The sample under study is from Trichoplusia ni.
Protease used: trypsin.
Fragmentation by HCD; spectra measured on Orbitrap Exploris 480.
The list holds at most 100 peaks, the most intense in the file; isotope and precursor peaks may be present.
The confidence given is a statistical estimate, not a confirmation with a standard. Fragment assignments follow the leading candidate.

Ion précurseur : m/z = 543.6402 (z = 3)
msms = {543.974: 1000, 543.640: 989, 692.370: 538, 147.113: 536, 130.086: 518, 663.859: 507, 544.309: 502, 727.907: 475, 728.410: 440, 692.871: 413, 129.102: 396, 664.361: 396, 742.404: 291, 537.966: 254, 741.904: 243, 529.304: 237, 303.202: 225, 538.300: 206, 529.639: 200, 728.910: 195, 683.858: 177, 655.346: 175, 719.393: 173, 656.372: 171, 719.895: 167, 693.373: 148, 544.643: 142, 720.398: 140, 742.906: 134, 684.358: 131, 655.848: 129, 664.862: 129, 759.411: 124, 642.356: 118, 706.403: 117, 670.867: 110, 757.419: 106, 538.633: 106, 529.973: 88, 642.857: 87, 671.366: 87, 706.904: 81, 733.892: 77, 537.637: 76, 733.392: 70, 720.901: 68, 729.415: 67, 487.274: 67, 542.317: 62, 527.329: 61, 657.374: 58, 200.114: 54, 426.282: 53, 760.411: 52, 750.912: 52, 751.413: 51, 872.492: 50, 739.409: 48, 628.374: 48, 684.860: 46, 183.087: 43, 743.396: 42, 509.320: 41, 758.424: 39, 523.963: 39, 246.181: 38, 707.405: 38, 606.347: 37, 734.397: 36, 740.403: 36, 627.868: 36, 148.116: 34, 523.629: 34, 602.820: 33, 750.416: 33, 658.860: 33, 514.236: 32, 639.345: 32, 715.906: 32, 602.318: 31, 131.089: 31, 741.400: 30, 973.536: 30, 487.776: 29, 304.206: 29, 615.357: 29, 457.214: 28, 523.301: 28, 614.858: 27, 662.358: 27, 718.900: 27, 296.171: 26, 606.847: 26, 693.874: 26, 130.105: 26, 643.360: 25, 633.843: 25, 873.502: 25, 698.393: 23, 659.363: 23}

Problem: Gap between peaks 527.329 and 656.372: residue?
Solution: The peaks are 129.043 apart, matching glutamate (E) with residue mass 129.043.

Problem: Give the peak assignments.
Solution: 147.113 y1, 246.181 y2, 303.202 y3, 759.411 y7, 872.492 y8, 973.536 y9, 487.274 y9(2+), 602.318 y11(2+), 658.860 y12(2+), 200.114 b1, 426.282 b3, 527.329 b4, 656.372 b5, 757.419 b6, 606.347 b10(2+), 663.859 b11(2+), 692.370 b12(2+), 741.904 b13(2+), 129.102 y1-18, 130.086 y1-17, 706.403 y13-18(2+), 296.171 b2-17, 509.320 b4-18, 639.345 b5-17, 739.409 b6-18, 655.346 b11-17(2+), 683.858 b12-17(2+), 733.392 b13-17(2+), 628.374 a5, 537.637 p-18(3+), 537.966 p-17(3+), 543.640 p(3+), 457.214 GRQD internal, 130.105 y1-18 13C, 131.089 y1-17 13C, 148.116 y1 13C, 304.206 y3 13C, 487.776 y9(2+) 13C, 538.300 p-17(3+) 13C, 538.633 p-17(3+) 13C2, 543.974 p(3+) 13C, 544.309 p(3+) 13C2, 544.643 p(3+) 13C3, 602.820 y11(2+) 13C, 606.847 b10(2+) 13C, 655.848 b11-17(2+) 13C, 657.374 b5 13C, 659.363 y12(2+) 13C, 664.361 b11(2+) 13C, 664.862 b11(2+) 13C2, 684.358 b12-17(2+) 13C, 684.860 b12-17(2+) 13C2, 692.871 b12(2+) 13C, 693.373 b12(2+) 13C2, 693.874 b12(2+) 13C3, 706.904 y13-18(2+) 13C, 707.405 y13-18(2+) 13C2, 733.892 b13-17(2+) 13C, 734.397 b13-17(2+) 13C2, 742.404 b13(2+) 13C, 742.906 b13(2+) 13C2, 758.424 b6 13C, 760.411 y7 13C, 873.502 y8 13C

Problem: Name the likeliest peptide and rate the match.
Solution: (carb)-RLLTETLGRQDGVK
Estimated probability: 0.85

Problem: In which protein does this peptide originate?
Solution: Cleavage and polyadenylation specificity factor subunit 5 (LOC113508922, A0A7E5X3X5), residues 123 to 136.